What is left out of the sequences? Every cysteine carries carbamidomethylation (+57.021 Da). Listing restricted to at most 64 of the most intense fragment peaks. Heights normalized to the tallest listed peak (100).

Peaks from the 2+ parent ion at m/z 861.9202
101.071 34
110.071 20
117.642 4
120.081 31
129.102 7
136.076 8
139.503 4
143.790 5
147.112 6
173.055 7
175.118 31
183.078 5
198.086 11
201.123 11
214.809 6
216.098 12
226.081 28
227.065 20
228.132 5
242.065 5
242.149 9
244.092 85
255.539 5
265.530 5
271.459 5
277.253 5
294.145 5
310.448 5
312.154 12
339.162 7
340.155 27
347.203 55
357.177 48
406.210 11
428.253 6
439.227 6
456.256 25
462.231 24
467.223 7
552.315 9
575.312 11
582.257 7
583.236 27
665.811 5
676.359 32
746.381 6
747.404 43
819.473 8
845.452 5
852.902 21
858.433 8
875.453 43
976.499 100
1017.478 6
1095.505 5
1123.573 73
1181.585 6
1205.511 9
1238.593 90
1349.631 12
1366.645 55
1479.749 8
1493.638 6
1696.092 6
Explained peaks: 175.118: y1 +R | 347.203: y3 +TA | 462.231: y4 +D | 575.312: y5 +L | 676.359: y6 +T | 747.404: y7 +A | 875.453: y8 +Q | 976.499: y9 +T | 1123.573: y10 +F | 1238.593: y11 +D | 1366.645: y12 +Q | 1479.749: y13 +I | 244.092: b2 +QD | 357.177: b3 +I | 858.433: y8-NH3 | 1349.631: y12-NH3 | 226.081: b2-H2O | 227.065: b2-NH3 | 339.162: b3-H2O | 340.155: b3-NH3 | 467.223: b4-H2O | 582.257: b5-H2O | 583.236: b5-NH3 | 101.071: a1 | 216.098: a2 | 852.902: precursor-H2O++ | 242.149: IQ internal | 120.081: Imm-F
Rank 1: QDIQDFTQATLDTAR
How sure: 99%
Alternative assignments: none close
Elemental formula: C72H115N21O28
Calculated monoisotopic mass: 1721.8220 Da
Error: +2.2 ppm
Matched intensity: 78%
Bond coverage: 12 of 14
Taxon: Homo sapiens

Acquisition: The sample derives from Homo sapiens. Sample conditions: strain: peripheral blood mononuclear cells; material: whole cell lysate; extract: affinity pull-down on immobilised UNC0965 (biotinylated UNC0638). The enzyme used for digestion was trypsin. Data acquired on Q Exactive. Processing: isotope clusters collapsed and converted to charge 1; other peaks left as measured.